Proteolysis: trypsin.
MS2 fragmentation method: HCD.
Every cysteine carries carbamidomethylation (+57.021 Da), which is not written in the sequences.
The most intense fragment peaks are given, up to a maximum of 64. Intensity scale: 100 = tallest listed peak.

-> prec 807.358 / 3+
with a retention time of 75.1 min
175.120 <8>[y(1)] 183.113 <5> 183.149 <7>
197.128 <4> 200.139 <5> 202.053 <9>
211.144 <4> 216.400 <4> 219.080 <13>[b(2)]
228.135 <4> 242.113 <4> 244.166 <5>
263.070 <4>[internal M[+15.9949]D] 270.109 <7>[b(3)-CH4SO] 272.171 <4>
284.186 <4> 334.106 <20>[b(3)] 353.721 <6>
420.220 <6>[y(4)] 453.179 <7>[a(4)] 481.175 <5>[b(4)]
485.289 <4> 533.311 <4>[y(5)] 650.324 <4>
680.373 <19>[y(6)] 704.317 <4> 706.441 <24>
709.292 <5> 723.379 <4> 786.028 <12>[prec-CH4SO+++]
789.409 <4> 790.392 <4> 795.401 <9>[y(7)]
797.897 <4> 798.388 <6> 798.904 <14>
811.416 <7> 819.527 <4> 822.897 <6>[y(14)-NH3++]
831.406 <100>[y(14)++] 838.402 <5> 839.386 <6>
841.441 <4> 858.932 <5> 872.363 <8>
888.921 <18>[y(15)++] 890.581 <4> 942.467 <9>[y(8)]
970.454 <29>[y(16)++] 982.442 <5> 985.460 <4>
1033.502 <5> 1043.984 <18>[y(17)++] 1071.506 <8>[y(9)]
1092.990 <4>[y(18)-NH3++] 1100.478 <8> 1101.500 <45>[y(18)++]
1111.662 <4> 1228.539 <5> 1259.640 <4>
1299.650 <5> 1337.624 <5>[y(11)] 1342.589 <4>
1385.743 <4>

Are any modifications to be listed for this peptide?
Yes, oxidation on M2.

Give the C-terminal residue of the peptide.
Arginine, R.

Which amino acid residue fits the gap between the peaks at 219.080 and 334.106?
The peaks are 115.026 apart, matching aspartate (D) with residue mass 115.027.

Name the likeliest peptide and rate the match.
AM[+15.9949]DFYDPARHEEFDFISGTR
ID confidence: 99%
Other possibilities: none in contention

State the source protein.
Bifunctional 3'-phosphoadenosine 5'-phosphosulfate synthase 2 (Papss2, O88428), residues 567 to 586; the same sequence is also encoded elsewhere (other genes: 1).

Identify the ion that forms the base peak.
At m/z 831.406: y(14)++, corresponding to the last 14 residues (PARHEEFDFISGTR), charge 2+.

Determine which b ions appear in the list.
b2, b3 and b4.